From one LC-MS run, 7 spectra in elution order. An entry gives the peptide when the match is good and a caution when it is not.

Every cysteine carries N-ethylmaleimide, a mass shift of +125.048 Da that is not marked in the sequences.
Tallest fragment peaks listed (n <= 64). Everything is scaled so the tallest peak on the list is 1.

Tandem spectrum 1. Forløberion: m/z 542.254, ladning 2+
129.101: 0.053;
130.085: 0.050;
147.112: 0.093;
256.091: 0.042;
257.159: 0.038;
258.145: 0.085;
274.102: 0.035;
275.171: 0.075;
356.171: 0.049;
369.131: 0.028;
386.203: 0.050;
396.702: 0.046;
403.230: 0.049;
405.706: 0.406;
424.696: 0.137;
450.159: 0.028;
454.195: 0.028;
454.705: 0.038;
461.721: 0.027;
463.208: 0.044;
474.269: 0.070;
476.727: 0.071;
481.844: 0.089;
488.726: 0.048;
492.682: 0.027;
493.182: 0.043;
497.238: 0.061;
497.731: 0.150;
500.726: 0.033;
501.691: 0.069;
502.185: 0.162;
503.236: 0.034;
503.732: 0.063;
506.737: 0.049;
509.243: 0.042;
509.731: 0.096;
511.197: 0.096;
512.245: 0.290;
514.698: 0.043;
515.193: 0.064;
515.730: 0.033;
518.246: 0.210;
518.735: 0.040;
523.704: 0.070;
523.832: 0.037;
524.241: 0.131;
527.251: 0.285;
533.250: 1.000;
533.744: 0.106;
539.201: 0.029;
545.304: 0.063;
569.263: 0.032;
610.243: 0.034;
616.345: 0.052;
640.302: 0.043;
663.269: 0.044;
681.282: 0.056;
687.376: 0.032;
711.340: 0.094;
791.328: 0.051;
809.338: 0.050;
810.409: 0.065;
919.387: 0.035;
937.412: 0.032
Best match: no peptide assigned

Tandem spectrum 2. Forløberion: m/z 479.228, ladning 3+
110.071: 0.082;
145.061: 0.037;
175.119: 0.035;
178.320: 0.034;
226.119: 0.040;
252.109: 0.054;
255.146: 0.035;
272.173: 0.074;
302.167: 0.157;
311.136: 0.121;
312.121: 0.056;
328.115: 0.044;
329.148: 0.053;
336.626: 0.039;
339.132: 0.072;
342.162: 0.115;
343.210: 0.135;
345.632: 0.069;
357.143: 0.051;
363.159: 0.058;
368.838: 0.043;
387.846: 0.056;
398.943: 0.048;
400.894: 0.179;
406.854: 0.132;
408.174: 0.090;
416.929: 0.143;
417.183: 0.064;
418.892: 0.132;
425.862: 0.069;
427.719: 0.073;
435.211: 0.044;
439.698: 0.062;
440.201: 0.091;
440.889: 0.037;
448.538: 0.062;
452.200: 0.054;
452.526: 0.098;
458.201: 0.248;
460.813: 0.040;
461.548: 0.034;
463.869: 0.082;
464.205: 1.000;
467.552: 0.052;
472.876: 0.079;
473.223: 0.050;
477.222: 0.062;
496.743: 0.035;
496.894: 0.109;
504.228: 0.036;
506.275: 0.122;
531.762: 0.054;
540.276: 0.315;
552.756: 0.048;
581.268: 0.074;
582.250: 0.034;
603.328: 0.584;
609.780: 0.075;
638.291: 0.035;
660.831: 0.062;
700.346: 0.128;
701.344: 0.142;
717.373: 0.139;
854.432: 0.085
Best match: N(-17.03)GTTPQHNPYAPR [fair, 70%] or none of these [speculative, 30%]
Fragment annotation:
ion	m/z
imm H	110.071
y1	175.119
y2-NH3	255.146
y2	272.173
y5++	302.167
a4	329.148
b4-H2O	339.132
y3	343.210
b4	357.143
b8-H2O++	408.174
b8++	417.183
y7++	427.719
p-H2O+++	473.223
internal-PQHN	477.222
y4	506.275
y9-NH3++	531.762
y9++	540.276
b6	582.250
y5	603.328
y12-H2O++	660.831
y6-NH3	700.346
y6	717.373
y7	854.432

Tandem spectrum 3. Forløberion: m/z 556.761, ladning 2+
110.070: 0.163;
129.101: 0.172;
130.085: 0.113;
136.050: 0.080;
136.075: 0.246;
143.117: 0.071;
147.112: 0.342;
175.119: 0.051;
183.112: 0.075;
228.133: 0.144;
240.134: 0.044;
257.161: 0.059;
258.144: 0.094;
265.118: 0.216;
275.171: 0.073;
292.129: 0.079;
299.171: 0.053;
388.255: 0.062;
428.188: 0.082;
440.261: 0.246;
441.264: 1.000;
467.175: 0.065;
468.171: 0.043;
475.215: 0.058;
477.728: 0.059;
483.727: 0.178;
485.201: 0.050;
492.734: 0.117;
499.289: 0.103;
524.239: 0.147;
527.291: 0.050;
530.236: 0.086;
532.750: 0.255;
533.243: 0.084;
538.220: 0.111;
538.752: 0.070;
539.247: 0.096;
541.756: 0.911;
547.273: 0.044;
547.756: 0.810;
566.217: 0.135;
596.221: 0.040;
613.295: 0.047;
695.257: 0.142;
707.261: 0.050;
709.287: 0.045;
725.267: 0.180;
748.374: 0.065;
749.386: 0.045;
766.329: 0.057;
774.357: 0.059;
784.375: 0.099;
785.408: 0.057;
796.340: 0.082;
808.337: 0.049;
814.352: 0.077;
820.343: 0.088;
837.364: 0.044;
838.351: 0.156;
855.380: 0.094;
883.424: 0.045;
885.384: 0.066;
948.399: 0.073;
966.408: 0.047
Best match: GAVASADELQK + an aluminium ion in place of three protons (+23.958 Da) (site open) [good, 90%]
Fragment annotation:
ion	m/z
y1-H2O	129.101
y1-NH3	130.085
y1	147.112
b3	228.133
y2-H2O	257.161
y2-NH3	258.144
y2	275.171
b4	299.171
y3	388.255
y9-H2O++	483.727
y9++	492.734
y4-H2O	499.289
p-H2O++	547.756
b7	596.221
b8-H2O	707.261
b8	725.267
y7-H2O	796.340
y7	814.352
b9-H2O	820.343
b9	838.351
y8	885.384
b10-H2O	948.399
b10	966.408

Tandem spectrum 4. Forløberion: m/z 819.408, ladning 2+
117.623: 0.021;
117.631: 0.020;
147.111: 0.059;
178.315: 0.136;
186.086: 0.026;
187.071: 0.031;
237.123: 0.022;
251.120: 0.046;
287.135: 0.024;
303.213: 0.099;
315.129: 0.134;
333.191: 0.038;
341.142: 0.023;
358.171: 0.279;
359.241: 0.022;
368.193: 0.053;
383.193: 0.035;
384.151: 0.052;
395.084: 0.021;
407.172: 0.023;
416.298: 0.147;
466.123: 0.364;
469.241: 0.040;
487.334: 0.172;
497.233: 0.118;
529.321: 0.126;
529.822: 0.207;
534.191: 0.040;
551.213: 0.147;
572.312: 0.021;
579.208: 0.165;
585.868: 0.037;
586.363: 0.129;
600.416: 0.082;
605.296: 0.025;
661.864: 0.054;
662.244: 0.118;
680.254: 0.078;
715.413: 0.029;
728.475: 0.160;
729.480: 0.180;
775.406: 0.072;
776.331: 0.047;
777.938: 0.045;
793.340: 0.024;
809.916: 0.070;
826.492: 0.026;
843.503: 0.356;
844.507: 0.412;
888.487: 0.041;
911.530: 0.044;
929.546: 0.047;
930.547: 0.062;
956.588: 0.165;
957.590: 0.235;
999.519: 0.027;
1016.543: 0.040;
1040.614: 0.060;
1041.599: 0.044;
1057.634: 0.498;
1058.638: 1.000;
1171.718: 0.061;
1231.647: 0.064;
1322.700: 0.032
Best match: MFQSQQLGLSGQWK [fair, 80%] or none of these [speculative, 20%]
Fragment annotation:
ion	m/z
y1	147.111
a2	251.120
y2	333.191
b3	407.172
y5	605.296
y7	775.406
y8	888.487
y9-NH3	999.519
y9	1016.543
y11	1231.647

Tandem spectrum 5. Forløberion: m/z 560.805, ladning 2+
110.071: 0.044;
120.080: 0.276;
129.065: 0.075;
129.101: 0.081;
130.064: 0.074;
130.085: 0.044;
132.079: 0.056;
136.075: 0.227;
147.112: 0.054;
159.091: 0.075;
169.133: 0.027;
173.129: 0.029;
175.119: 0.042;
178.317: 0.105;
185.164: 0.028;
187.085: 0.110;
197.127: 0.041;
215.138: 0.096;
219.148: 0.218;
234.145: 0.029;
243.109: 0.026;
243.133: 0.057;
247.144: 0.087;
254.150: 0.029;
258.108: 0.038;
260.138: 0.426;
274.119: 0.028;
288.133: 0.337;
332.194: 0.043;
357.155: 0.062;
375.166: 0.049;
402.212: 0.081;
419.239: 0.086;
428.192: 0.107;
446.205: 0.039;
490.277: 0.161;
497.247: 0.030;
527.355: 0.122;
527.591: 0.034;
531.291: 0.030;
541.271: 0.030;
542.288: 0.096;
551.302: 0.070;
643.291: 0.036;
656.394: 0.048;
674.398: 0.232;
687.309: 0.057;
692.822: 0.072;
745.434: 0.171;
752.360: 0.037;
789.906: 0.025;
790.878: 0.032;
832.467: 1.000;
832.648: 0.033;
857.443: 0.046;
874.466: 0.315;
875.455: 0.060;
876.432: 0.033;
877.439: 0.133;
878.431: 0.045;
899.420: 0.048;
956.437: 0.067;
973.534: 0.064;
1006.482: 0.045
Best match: TWSAIAAPFR via the M+1 peak [firm, 99%]
Theoretical neutral mass: 1118.5873 Da
Bond coverage: 6 of 9
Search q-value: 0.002
Stretches of unproven order: T1-W2, I5-A6, P8-F9
Fragment annotation:
ion	m/z
imm F	120.080
imm W	159.091
y1	175.119
a2	260.138
internal-WS	274.119
b2	288.133
b3-H2O	357.155
b3	375.166
y3-NH3	402.212
y3	419.239
b4-H2O	428.192
b4	446.205
y4	490.277
b5-H2O	541.271
y6	674.398
y7	745.434
y8	832.467

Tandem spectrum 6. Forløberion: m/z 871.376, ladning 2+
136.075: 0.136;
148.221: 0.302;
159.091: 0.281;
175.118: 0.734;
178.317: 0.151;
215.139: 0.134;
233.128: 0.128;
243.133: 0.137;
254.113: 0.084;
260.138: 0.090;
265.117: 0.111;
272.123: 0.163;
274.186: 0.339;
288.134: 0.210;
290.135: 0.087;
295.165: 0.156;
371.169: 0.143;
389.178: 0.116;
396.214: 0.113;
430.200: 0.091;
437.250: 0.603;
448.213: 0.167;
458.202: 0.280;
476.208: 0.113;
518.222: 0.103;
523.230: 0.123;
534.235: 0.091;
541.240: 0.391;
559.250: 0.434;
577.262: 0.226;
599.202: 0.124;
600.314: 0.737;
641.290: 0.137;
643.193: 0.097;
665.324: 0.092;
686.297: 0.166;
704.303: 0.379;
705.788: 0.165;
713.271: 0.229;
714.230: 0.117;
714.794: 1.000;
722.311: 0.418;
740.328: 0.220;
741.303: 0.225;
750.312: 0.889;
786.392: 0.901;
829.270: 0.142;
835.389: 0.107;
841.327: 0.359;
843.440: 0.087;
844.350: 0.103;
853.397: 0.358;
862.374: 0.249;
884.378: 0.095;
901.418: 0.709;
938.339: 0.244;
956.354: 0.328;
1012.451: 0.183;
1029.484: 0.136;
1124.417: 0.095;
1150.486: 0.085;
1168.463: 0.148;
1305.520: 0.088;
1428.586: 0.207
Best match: ELAPYDQDWYYVR plus an aluminium ion in place of three protons (+23.958 Da), site not determined [good, 90%]
Fragment annotation:
ion	m/z
imm Y	136.075
imm W	159.091
y1	175.118
a2	215.139
b2	243.133
y2	274.186
y3	437.250
y4	600.314
internal-PYD(+23.96)QD	643.193
y10-H2O++	705.788
b6	713.271
y10++	714.794
y11-H2O++	741.303
y11++	750.312
y5	786.392
internal-PYD(+23.96)QDW	829.270
b7	841.327
p-H2O++	862.374
y6	901.418
b8-H2O	938.339
b8	956.354
y7-NH3	1012.451
y7	1029.484
b9-H2O	1124.417
y8	1168.463
y10	1428.586

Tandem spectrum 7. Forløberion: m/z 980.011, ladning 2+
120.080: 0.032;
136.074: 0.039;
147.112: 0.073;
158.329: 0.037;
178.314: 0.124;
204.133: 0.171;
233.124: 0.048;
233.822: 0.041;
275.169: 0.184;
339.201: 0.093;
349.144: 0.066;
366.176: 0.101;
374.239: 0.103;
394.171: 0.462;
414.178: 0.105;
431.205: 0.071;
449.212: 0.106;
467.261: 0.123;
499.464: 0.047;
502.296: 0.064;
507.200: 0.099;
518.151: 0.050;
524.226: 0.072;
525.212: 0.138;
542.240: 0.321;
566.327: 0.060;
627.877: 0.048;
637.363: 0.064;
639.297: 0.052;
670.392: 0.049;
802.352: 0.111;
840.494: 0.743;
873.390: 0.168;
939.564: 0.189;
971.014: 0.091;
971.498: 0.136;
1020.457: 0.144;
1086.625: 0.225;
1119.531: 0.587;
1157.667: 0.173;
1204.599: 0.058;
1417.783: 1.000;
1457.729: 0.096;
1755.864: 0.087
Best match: KNGMQ(-17.03)PYAFVPLQQVAGK [tentative, 55%] or KN(-17.03)GMQPYAFVPLQQVAGK [speculative, 15%] or none of these [speculative, 30%]
Fragment annotation, taking the likeliest candidate:
ion	m/z
imm F	120.080
imm Y	136.074
y1	147.112
y2	204.133
y3	275.169
internal-PLQ	339.201
y4	374.239
b4-NH3	414.178
b4	431.205
internal-PLQQ	467.261
y5	502.296
b5-H2O	524.226
b5-NH3	525.212
b5	542.240
internal-PLQQV	566.327
internal-PLQQVA	637.363
b6	639.297
b7	802.352
y8	840.494
b8	873.390
y9	939.564
p-H2O++	971.014
p-NH3++	971.498
b9	1020.457
y10	1086.625
b10	1119.531
y11	1157.667
y13	1417.783
b13	1457.729
b16	1755.864

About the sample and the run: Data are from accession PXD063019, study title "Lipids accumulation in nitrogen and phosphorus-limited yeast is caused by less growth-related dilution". Organisms in this study: Yarrowia lipolytica and Rhodotorula toruloides. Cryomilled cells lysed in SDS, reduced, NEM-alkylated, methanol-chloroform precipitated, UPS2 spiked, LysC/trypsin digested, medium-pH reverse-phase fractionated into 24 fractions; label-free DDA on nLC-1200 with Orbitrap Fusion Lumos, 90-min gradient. Recorded for this sample: strain: IFO0880; material: cells; method: label-free data-dependent acquisition, Orbitrap Fusion Lumos. The proteins underwent trypsin digestion. Peptides were fragmented with HCD.